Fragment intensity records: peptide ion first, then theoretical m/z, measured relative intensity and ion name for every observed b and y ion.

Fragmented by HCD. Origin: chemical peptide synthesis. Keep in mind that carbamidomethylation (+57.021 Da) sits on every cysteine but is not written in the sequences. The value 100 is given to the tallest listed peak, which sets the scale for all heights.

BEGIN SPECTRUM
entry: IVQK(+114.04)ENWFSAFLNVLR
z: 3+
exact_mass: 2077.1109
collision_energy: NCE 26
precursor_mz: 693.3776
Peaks
175.119 (7%) (y1+)
213.160 (36%) (b2+)
288.203 (8%) (y2+)
307.703 (2%) (y5++)
341.218 (13%) (b3+)
381.237 (9%) (y6++)
387.271 (6%) (y3+)
416.756 (2%) (y7++)
460.272 (5%) (y8++)
501.314 (39%) (y4+)
506.764 (8%) (b7++)
533.806 (6%) (y9++)
580.298 (10%) (b8++)
583.356 (4%) (b4+)
614.398 (48%) (y5+)
623.814 (5%) (b9++)
659.333 (5%) (b10++)
712.399 (5%) (b5+)
732.867 (5%) (b11++)
761.467 (58%) (y6+)
789.409 (1%) (b12++)
826.442 (7%) (b6+)
832.504 (37%) (y7+)
846.431 (1%) (b13++)
869.457 (11%) (y13++)
895.965 (2%) (b14++)
919.536 (100%) (y8+)
933.487 (26%) (y14++)
983.021 (7%) (y15++)
1012.521 (13%) (b7+)
1066.604 (22%) (y9+)
1159.589 (5%) (b8+)
1246.621 (2%) (b9+)
1252.684 (2%) (y10+)
1317.659 (2%) (b10+)
1366.727 (1%) (y11+)
1464.727 (1%) (b11+)
1495.769 (2%) (y12+)
END SPECTRUM

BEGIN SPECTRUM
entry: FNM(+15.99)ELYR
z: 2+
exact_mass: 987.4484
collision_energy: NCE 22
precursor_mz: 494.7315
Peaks
175.119 (19%) (y1+)
262.119 (50%) (b2+)
338.182 (37%) (y2+)
364.176 (34%) (y5++)
409.154 (17%) (b3+)
421.197 (53%) (y6++)
451.266 (28%) (y3+)
538.197 (9%) (b4+)
580.309 (47%) (y4+)
651.281 (7%) (b5+)
727.344 (100%) (y5+)
814.344 (4%) (b6+)
841.387 (38%) (y6+)
END SPECTRUM

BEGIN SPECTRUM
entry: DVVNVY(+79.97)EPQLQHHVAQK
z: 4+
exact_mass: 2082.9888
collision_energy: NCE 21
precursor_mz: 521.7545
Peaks
147.113 (2%) (y1+)
215.103 (41%) (b2+)
314.171 (10%) (b3+)
395.888 (8%) (y10+++)
428.214 (3%) (b4+)
480.772 (4%) (y8++)
519.912 (14%) (y12+++)
527.282 (4%) (b5+)
544.802 (1%) (y9++)
552.935 (20%) (y13+++)
590.949 (49%) (y14+++)
593.328 (24%) (y10++)
623.972 (100%) (y15+++)
657.849 (6%) (y11++)
779.364 (51%) (y12++)
828.898 (21%) (y13++)
885.920 (6%) (y14++)
END SPECTRUM

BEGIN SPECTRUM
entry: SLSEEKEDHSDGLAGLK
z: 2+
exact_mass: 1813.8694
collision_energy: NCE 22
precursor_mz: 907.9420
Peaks
317.218 (23%) (y3+)
388.255 (10%) (y4+)
558.361 (76%) (y6+)
635.325 (24%) (y12++)
674.336 (16%) (b6+)
699.847 (41%) (y13++)
760.420 (18%) (y8+)
778.347 (19%) (b15++)
803.378 (26%) (b7+)
807.884 (40%) (y15++)
834.889 (100%) (b16++)
897.479 (64%) (y9+)
918.405 (65%) (b8+)
1012.506 (25%) (y10+)
1055.464 (28%) (b9+)
1141.548 (46%) (y11+)
1257.523 (61%) (b11+)
1269.643 (21%) (y12+)
1427.629 (14%) (b13+)
1498.666 (22%) (b14+)
END SPECTRUM

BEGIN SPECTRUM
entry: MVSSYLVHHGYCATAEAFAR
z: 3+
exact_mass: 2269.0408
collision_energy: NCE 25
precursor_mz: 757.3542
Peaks
231.116 (18%) (b2+)
318.148 (3%) (b3+)
464.262 (2%) (y4+)
556.271 (1%) (b10++)
593.304 (3%) (y5+)
637.803 (5%) (b11++)
664.341 (5%) (y6+)
677.304 (7%) (y12++)
681.328 (4%) (b6+)
717.818 (4%) (b12++)
745.833 (12%) (y13++)
753.337 (4%) (b13++)
765.389 (5%) (y7+)
795.368 (13%) (y14++)
803.861 (1%) (b14++)
836.426 (5%) (y8+)
851.910 (14%) (y15++)
903.901 (1%) (b16++)
933.441 (12%) (y16++)
976.957 (13%) (y17++)
996.457 (4%) (y9+)
1020.473 (100%) (y18++)
1070.007 (10%) (y19++)
1216.542 (4%) (y11+)
END SPECTRUM

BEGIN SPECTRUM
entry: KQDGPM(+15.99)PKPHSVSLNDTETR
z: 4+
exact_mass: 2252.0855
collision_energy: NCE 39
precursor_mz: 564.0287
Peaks
175.119 (31%) (y1+)
215.108 (2%) (b4++)
253.632 (2%) (y4++)
257.161 (8%) (b2+)
263.635 (11%) (b5++)
276.167 (93%) (y2+)
337.152 (12%) (b6++)
368.167 (2%) (y6++)
372.188 (25%) (b3+)
378.190 (20%) (b10+++)
405.209 (38%) (y3+)
407.201 (20%) (b11+++)
424.709 (5%) (y7++)
429.209 (53%) (b4+)
440.224 (3%) (b12+++)
469.235 (9%) (b13+++)
498.253 (2%) (b9++)
506.257 (100%) (y4+)
517.759 (4%) (y9++)
526.262 (11%) (b5+)
561.275 (2%) (y10++)
566.782 (33%) (b10++)
610.298 (23%) (b11++)
621.284 (65%) (y5+)
629.805 (2%) (y11++)
659.832 (3%) (b12++)
673.297 (12%) (b6+)
678.331 (4%) (y12++)
703.348 (8%) (b13++)
735.327 (94%) (y6+)
742.379 (2%) (y13++)
759.890 (2%) (b14++)
770.350 (2%) (b7+)
848.411 (22%) (y7+)
898.445 (2%) (b8+)
935.443 (42%) (y8+)
1034.511 (5%) (y9+)
1121.543 (5%) (y10+)
END SPECTRUM

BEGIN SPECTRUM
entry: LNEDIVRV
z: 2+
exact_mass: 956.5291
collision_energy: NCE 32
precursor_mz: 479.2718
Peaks
118.086 (2%) (y1+)
228.134 (36%) (b2+)
274.187 (29%) (y2+)
357.177 (3%) (b3+)
373.256 (42%) (y3+)
472.204 (5%) (b4+)
486.340 (60%) (y4+)
601.367 (60%) (y5+)
730.409 (100%) (y6+)
844.452 (76%) (y7+)
END SPECTRUM

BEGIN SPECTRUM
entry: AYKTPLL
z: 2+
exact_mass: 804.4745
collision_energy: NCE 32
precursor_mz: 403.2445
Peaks
132.102 (100%) (y1+)
232.629 (3%) (b4++)
235.108 (13%) (b2+)
245.186 (25%) (y2+)
281.155 (11%) (b5++)
342.239 (100%) (y3+)
363.203 (23%) (b3+)
443.286 (26%) (y4+)
464.250 (68%) (b4+)
561.303 (33%) (b5+)
571.381 (41%) (y5+)
674.387 (12%) (b6+)
734.445 (7%) (y6+)
END SPECTRUM

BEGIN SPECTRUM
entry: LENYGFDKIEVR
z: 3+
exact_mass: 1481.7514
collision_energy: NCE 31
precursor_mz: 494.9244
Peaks
175.119 (34%) (y1+)
243.134 (83%) (b2+)
258.661 (2%) (y4++)
274.187 (66%) (y2+)
322.708 (3%) (y5++)
403.230 (100%) (y3+)
453.756 (6%) (y7++)
482.267 (21%) (y8++)
516.314 (93%) (y4+)
563.798 (42%) (y9++)
620.820 (70%) (y10++)
644.409 (3%) (y5+)
685.341 (10%) (y11++)
759.436 (13%) (y6+)
963.526 (3%) (y8+)
967.452 (7%) (b8+)
1126.589 (2%) (y9+)
END SPECTRUM

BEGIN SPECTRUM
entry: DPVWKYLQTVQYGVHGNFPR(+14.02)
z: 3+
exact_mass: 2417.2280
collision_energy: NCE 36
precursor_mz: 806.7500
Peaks
189.135 (13%) (y1+)
213.087 (54%) (b2+)
286.187 (27%) (y2+)
312.155 (64%) (b3+)
371.193 (69%) (y6++)
433.256 (9%) (y3+)
449.238 (9%) (y8++)
498.235 (25%) (b4+)
530.770 (10%) (y9++)
547.299 (12%) (y4+)
604.320 (97%) (y5+)
644.333 (8%) (y11++)
741.379 (83%) (y6+)
758.886 (9%) (y13++)
840.448 (12%) (y7+)
896.960 (23%) (y15++)
897.469 (100%) (y8+)
961.008 (31%) (y16++)
1060.532 (83%) (y9+)
1188.591 (82%) (y10+)
1287.659 (12%) (y11+)
1388.707 (25%) (y12+)
1516.766 (10%) (y13+)
END SPECTRUM

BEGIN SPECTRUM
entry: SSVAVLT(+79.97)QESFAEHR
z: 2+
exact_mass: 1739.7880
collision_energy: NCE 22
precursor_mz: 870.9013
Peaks
175.119 (58%) (y1+)
274.140 (21%) (b3+)
312.178 (80%) (y2+)
345.177 (83%) (b4+)
441.220 (53%) (y3+)
444.245 (90%) (b5+)
512.258 (67%) (y4+)
557.329 (43%) (b6+)
649.282 (57%) (y10++)
659.326 (35%) (y5+)
698.816 (43%) (y11++)
734.335 (67%) (y12++)
746.358 (100%) (y6+)
783.869 (39%) (y13++)
827.385 (20%) (y14++)
875.401 (99%) (y7+)
995.445 (29%) (b9+)
1003.459 (92%) (y8+)
1184.473 (58%) (y9+)
1297.557 (82%) (y10+)
1566.684 (30%) (b14+)
END SPECTRUM

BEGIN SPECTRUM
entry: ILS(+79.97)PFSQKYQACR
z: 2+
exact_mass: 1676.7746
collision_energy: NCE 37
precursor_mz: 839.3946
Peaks
175.119 (14%) (y1+)
227.175 (6%) (b2+)
335.150 (8%) (y2+)
394.174 (4%) (b3+)
406.187 (17%) (y3+)
413.205 (4%) (y6++)
477.235 (1%) (y7++)
520.751 (12%) (y8++)
534.245 (26%) (y4+)
594.285 (6%) (y9++)
642.811 (26%) (y10++)
697.309 (63%) (y5+)
825.404 (42%) (y6+)
953.462 (27%) (y7+)
1040.494 (100%) (y8+)
1187.563 (27%) (y9+)
1284.615 (28%) (y10+)
END SPECTRUM